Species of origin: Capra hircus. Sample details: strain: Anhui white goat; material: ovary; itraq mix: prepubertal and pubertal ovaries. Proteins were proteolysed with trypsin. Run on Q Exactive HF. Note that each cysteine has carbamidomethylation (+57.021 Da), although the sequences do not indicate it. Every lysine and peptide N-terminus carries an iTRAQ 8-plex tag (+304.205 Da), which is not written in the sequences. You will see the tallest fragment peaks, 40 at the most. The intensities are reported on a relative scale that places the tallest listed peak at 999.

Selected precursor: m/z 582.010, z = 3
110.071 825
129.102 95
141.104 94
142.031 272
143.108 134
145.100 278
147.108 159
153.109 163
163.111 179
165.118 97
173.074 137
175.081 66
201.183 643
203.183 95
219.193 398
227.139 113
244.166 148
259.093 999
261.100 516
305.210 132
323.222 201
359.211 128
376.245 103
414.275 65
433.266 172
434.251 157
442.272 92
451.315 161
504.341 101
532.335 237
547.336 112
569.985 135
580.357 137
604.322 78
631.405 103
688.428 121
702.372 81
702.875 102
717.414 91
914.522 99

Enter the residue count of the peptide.
A total of 11 residues.

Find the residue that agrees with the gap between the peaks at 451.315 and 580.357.
For a gap of 129.042, the match is glutamate (E), with residue mass 129.043.

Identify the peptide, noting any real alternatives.
AGVVGPELHEK
ID confidence: very strong
Competing matches: none

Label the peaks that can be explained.
imm. H	110.071
whole tag	305.210
y3++	359.211
b1	376.245
b2	433.266
y1	451.315
a3	504.341
b3	532.335
y2	580.357
b4	631.405
b5	688.428
y3	717.414
b7	914.522

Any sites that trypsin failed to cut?
None were missed.

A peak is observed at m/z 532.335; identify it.
m/z 532.335 corresponds to b3, i.e. the first 3 residues (AGV), charge 1+.

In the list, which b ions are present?
b1, b2, b3, b4, b5 and b7.